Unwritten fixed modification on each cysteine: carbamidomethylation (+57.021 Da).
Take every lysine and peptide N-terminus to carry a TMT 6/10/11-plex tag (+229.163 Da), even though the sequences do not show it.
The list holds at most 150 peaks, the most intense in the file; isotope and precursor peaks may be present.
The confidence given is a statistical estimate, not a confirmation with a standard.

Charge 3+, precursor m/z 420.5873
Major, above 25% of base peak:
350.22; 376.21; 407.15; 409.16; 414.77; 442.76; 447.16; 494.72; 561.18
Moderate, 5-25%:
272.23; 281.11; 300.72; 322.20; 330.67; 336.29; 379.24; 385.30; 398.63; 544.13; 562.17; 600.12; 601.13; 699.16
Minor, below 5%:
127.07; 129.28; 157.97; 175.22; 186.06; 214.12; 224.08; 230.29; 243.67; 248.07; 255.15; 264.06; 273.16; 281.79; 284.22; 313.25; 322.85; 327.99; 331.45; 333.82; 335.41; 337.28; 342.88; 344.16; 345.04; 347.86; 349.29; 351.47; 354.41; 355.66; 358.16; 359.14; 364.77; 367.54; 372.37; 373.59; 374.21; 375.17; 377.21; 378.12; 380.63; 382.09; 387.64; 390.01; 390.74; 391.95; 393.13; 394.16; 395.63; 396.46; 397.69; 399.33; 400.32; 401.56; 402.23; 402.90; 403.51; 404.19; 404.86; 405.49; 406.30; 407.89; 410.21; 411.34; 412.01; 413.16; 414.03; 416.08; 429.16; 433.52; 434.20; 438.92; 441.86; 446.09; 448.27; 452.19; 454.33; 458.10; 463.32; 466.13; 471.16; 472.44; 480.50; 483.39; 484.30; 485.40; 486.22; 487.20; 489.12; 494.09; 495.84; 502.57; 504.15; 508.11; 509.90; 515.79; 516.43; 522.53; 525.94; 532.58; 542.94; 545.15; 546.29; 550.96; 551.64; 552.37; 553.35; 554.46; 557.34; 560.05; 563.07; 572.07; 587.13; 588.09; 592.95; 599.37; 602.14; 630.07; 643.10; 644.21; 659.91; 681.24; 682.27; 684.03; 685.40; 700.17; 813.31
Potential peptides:
1) QGANVNAK, probability 0.99
Chemical formula: C48[13C]8H96N14[15N]2O16
Monoisotopic mass: 1258.7399 Da
Precursor error: +0.1 ppm
Backbone bonds with an ion: 5 of 7
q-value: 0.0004
Protein's organism: Mus musculus
Neutral mass: 1258.740 Da
Peak annotations: 376.21: y1, 447.16: y2, 561.18: y3, 281.11: y3++, 330.67: y4++, 486.22: b3, 600.12: b4, 300.72: b4++, 699.16: b5, 350.22: b5++, 407.15: b6++, 442.76: b7++, 544.13: y3-NH3, 414.77: precursor-H2O+++, 377.21: y1 isotope, 448.27: y2 isotope, 487.20: b3 isotope, 545.15: y3-NH3 isotope, 562.17: y3 isotope, 601.13: b4 isotope, 700.17: b5 isotope

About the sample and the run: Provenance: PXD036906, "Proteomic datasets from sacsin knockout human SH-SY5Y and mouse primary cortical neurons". The biological material was derived from Mus musculus. The sample was digested using trypsin. The fragments were produced by CID. Fragment masses are of low resolution, good to about 0.5 m/z.